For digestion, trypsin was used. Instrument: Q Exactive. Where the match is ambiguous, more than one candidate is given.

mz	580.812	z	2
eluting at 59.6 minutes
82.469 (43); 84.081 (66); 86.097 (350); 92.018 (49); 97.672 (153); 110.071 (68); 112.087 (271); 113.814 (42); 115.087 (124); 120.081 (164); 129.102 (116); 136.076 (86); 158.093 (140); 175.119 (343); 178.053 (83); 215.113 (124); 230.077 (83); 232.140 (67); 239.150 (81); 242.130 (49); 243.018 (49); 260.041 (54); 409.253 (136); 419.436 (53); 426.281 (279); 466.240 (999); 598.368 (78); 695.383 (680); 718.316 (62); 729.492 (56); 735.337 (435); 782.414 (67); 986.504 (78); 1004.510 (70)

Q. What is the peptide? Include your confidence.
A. {"LGVRPGN[+0.9840]SFGR": "secure"}

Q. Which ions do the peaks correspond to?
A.
imm(L/I): 86.097
imm(R-NH3): 112.087
imm(F): 120.081
y(1)-NH3: 158.093
y(1): 175.119
y(2)-NH3: 215.113
y(2): 232.140
b(4)-NH3: 409.253
b(4): 426.281
y(4): 466.240
b(7): 695.383
y(7)-NH3: 718.316
y(7): 735.337
b(8): 782.414
b(10): 986.504